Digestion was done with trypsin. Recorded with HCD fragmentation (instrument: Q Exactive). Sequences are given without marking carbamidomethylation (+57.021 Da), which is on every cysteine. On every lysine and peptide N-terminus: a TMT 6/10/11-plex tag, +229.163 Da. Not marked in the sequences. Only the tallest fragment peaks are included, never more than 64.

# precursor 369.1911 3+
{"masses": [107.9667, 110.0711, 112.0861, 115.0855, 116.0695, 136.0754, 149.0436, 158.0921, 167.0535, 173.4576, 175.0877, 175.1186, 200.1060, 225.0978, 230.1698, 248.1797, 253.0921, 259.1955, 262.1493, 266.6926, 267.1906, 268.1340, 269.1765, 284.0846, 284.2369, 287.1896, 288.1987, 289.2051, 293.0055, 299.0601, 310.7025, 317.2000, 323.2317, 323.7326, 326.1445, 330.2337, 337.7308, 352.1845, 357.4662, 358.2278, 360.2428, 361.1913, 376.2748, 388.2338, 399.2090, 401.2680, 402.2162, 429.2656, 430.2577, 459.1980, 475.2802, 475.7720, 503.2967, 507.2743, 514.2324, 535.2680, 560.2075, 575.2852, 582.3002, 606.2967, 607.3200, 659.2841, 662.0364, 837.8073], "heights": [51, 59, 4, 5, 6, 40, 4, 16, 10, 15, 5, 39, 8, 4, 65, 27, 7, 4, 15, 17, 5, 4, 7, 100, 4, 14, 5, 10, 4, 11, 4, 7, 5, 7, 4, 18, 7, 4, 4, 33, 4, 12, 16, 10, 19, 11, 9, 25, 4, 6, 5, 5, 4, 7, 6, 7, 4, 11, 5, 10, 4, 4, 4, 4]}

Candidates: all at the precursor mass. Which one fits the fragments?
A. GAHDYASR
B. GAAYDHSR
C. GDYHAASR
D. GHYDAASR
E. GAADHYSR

B = GAAYDHSR. How many b and y ions match? 4 for A, 8 for B, 4 for C, 3 for D and 5 for E.

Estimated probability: 0.99
Marked peaks:
y1	175.1186
y2	262.1493
y3	399.2090
y3++	200.1060
y4	514.2324
b1	287.1896
b2	358.2278
b3	429.2656
y1-NH3	158.0921
y5-H2O	659.2841
a1	259.1955
a2	330.2337
a3	401.2680
Imm-H	110.0711
Imm-R-NH3	112.0861
Imm-Y	136.0754
cleaved tag	230.1698